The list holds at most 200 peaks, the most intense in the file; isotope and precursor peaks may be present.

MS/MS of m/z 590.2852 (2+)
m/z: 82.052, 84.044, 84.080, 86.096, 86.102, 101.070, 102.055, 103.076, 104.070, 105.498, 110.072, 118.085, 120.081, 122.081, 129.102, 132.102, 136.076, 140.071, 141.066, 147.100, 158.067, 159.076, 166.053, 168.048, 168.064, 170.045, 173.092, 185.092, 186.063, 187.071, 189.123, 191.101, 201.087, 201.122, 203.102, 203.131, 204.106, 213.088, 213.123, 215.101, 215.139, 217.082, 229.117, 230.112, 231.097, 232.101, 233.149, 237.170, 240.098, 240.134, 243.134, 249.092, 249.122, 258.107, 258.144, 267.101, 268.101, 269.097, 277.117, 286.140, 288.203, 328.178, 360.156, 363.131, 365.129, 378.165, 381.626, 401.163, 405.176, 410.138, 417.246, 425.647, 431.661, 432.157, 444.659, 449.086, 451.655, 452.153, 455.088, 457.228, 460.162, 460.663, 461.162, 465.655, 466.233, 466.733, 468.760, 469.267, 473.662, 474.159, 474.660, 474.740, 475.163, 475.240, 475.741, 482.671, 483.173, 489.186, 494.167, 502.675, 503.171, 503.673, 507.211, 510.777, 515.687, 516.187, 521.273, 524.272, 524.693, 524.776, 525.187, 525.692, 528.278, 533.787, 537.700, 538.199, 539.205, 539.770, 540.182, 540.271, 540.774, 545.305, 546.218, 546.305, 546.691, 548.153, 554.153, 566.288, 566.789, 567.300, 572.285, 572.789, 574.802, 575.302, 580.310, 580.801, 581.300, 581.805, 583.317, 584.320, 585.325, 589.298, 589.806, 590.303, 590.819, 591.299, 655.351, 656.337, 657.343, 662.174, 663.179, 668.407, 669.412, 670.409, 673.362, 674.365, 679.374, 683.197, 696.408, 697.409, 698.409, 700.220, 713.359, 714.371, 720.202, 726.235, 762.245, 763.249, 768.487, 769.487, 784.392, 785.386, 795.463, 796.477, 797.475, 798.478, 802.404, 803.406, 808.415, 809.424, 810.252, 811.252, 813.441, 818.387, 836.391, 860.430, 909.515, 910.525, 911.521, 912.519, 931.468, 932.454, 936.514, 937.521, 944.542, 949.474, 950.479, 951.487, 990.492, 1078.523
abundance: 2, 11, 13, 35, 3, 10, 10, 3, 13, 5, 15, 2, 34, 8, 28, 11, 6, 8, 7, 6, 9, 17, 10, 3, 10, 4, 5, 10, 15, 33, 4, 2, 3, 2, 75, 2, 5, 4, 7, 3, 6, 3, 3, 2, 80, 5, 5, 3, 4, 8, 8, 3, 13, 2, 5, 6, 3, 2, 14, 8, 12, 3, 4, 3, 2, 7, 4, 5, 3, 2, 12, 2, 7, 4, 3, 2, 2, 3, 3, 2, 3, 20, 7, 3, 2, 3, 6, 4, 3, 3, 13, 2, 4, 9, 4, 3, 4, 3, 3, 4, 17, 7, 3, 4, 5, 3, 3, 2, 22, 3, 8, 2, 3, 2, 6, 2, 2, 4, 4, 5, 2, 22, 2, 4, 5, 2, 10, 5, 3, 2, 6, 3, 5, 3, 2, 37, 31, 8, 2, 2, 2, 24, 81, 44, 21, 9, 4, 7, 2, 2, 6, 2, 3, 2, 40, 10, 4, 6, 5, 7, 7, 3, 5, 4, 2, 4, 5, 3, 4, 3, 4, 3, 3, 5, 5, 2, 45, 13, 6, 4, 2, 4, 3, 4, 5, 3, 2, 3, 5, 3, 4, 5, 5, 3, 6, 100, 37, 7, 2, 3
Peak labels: 949.474 = y7, 231.097 = b2, 203.102 = a2, 802.404 = y6, 673.362 = y5, 950.479 = y7 isotope, 86.096 = imm L/I, 120.081 = imm F, 545.305 = y4, 277.117 = int. EF, 249.122 = int. EF-CO, 803.406 = y6 isotope, 417.246 = y3, 288.203 = y2, 84.044 = imm E-H2O, 132.102 = y1, 101.070 = imm Q, 674.365 = y5 isotope, 102.055 = imm E, 475.240 = y7++, 378.165 = b3, 951.487 = y7 2nd isotope, 656.337 = y5-NH3, 932.454 = y7-NH3, 232.101 = b2 isotope, 204.106 = a2 isotope, 213.088 = b2-H2O, 546.305 = y4 isotope, 655.351 = y5-H2O, 784.392 = y6-H2O, 360.156 = b3-H2O, 475.741 = y7++ isotope, 931.468 = y7-H2O, 240.098 = int. EQ-H2O, 405.176 = int. FEQ, 785.386 = y6-NH3, 507.211 = b4, 1078.523 = y8, 328.178 = y5-H2O++, 528.278 = y4-NH3, 466.233 = y7-H2O++, 258.107 = int. EQ, 657.343 = y5-NH3 isotope, 230.112 = int. EQ-CO
Putative peptide: TEFEQQERL
How sure: 99%
Also possible: none
Formula: C50H78N14O19; Protein match: Protein Spindly (SPDL1, Q96EA4); Residues: 311-319; Neutral mass: 1178.556 Da

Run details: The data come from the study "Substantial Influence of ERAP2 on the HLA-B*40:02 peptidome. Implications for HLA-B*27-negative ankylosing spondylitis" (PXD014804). Species: Homo sapiens. Experimental condition: strain: HMy2.C1R transfected with HLA-B*40:02; material: B lymphoblastoid cells; extract: HLA class I-bound peptides (W6/32 immunoaffinity, acid elution). Digestion protocol: none (no protease). MS instrument: Q Exactive | fragmentation: HCD.